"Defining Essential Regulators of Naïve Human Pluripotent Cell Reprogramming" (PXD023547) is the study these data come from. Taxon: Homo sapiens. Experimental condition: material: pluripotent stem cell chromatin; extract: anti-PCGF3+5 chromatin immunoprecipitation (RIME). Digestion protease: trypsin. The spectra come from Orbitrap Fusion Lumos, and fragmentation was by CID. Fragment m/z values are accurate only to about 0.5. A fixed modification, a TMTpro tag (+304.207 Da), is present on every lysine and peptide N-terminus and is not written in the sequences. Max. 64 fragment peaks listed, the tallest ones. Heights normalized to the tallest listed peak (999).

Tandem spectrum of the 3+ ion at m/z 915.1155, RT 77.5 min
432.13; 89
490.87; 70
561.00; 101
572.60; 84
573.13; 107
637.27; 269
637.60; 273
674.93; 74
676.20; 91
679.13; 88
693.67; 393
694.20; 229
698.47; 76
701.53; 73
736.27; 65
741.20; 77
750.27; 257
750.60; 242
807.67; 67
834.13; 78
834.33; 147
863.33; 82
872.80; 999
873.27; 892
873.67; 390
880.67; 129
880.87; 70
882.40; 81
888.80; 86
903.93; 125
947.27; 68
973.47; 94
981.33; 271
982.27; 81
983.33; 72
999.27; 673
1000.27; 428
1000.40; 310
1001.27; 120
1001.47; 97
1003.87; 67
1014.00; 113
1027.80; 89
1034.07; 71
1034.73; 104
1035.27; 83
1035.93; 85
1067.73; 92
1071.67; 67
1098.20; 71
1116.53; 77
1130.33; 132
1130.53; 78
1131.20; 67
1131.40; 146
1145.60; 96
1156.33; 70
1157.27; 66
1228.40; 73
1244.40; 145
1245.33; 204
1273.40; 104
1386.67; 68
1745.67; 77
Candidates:
* DQQSAFYEILNMPNLNEEQR 0.99
Mods: only the fixed ones
Elemental formula: C112[13C]7H184N30[15N]2O40S
Calculated mass: 2742.3244 Da
Error: +0.1 ppm
Bonds covered: 12 of 19
Measured neutral mass: 2742.325 Da
Residues the ladder does not order: D1-Q3, S4-A5, P13-L15, E18-R20
Ions assigned: y3 432.13 | y4 561.00 | b7(2+) 572.60 | b8(2+) 637.27 | b3 676.20 | y11(2+) 679.13 | b9(2+) 693.67 | y12(2+) 736.27 | b10-H2O(2+) 741.20 | b10(2+) 750.27 | b5 834.33 | b12(2+) 872.80 | y14(2+) 882.40 | b6 981.33 | y8 999.27 | y8 M+1 1000.27 | b15(2+) 1035.27 | y9 1130.33 | b17(2+) 1156.33 | y10 1244.40 | b8 1273.40 | b9 1386.67 | y14-NH3 1745.67